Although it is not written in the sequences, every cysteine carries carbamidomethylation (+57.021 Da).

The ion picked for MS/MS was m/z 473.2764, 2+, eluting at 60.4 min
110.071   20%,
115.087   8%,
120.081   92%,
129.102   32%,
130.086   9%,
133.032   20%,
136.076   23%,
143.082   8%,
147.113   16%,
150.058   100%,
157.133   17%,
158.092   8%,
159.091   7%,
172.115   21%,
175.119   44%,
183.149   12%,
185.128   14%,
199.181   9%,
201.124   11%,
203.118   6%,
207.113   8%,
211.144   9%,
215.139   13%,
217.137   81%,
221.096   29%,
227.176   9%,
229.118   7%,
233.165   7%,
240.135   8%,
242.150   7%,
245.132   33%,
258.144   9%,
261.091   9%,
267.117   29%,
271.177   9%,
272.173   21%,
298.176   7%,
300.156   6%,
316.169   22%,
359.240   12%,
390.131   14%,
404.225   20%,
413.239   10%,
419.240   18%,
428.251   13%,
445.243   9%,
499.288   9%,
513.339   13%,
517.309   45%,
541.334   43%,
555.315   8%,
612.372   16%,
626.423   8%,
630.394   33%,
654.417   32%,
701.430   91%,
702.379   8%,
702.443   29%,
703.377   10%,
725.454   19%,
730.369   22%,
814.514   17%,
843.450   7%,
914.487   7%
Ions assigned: 150.058 y1 +M, 221.096 y2 +A, 428.251 b4, 541.334 b5 +I, 654.417 b6 +I, 725.454 b7 +A, 513.339 a5, 626.423 a6
Candidate: KADIIIAAM (99%)
Modifications: none | Molecular formula: C42H76N10O12S | Theoretical neutral mass: 944.5365 Da | Precursor error: +1.9 ppm | Share of listed intensity explained: 20% | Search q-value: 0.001 | From protein: Bifunctional protein FolD (folD, A0A857DF67) | Residues: 201-209 | Organism: Dehalobacter restrictus | Precursor neutral mass: 944.538 Da

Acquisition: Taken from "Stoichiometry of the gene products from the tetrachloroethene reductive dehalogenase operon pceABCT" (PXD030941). Source organism: Dehalobacter restrictus. Digest: trypsin. Spectra were recorded on Orbitrap Exploris 480 using HCD fragmentation.